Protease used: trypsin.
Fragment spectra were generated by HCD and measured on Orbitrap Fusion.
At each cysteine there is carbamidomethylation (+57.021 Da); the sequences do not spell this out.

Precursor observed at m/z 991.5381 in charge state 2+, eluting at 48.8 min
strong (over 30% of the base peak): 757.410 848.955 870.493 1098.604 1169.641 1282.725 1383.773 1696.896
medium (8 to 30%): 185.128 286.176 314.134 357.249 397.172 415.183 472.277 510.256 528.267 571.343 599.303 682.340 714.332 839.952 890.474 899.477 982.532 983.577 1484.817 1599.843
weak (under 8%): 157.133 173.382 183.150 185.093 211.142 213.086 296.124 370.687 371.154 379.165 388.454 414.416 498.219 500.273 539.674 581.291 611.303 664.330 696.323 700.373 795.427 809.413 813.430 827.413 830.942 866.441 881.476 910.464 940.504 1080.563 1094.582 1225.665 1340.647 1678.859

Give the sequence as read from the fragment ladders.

Since the precursor at m/z 991.5381 has charge 2+, its neutral mass is 1981.062 Da.

In the y series, reading runs from the C-terminus and begins at water plus a proton (19.018):
y? 357.249: +338.231 = a gap, left open
y? 472.277: +115.028 = D
y? 571.343: +99.066 = V
y? 757.410: +186.067 = perhaps W, or A + D, or E + G (order unknown)
y? 870.493: +113.083 = L/I
y? 983.577: +113.084 = L/I
y? 1098.604: +115.027 = D
y? 1169.641: +71.037 = A
y? 1282.725: +113.084 = L/I
y? 1383.773: +101.048 = T
y? 1484.817: +101.044 = T
y? 1599.843: +115.026 = D
y? 1696.896: +97.053 = P
Remaining mass between the last y ion and MH+: 285.17 = a gap, left open

b series, N-terminal end first, starting from the mass of a proton (1.007):
b2 185.128: +184.121 = perhaps A + L/I (order unknown)
b3 286.176: +101.048 = T
b? 599.303: +313.127 = a gap, left open
b? 813.430: +214.127 = perhaps L/I + T (order unknown)
b? 1225.665: +412.235 = a gap, left open

From these steps alone: [gap 184.121]TPDTTLADLL[gap 186.067]VD[gap 338.231]. L = Leu or Ile.

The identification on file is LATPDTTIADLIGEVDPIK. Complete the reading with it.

184.121 = LA (calculated 184.121)
186.067 = GE (calculated 186.064)
338.231 = PIK (calculated 338.232)
The peptide's calculated mass is 1981.062 Da.

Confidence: near certain
Marked peaks:
157.13 a2
183.15 internal-PI-28
185.09 internal-PD-28
185.13 b2
211.14 internal-PI
213.09 internal-PD
286.18 b3
296.12 internal-TPD-18
314.13 internal-TPD
357.25 y3
415.18 internal-TPDT
472.28 y4
528.27 internal-PDTTI
571.34 y5
581.29 b6-18
599.30 b6
682.34 b7-18
757.41 y7
795.43 b8-18
813.43 b8
839.95 y16-18^2
848.96 y16^2
870.49 y8
890.47 y17-18^2
899.48 y17^2
982.53 precursor-18^2
983.58 y9
1094.58 b11-18
1098.60 y10
1169.64 y11
1225.67 b12
1282.73 y12
1383.77 y13
1484.82 y14
1599.84 y15
1696.90 y16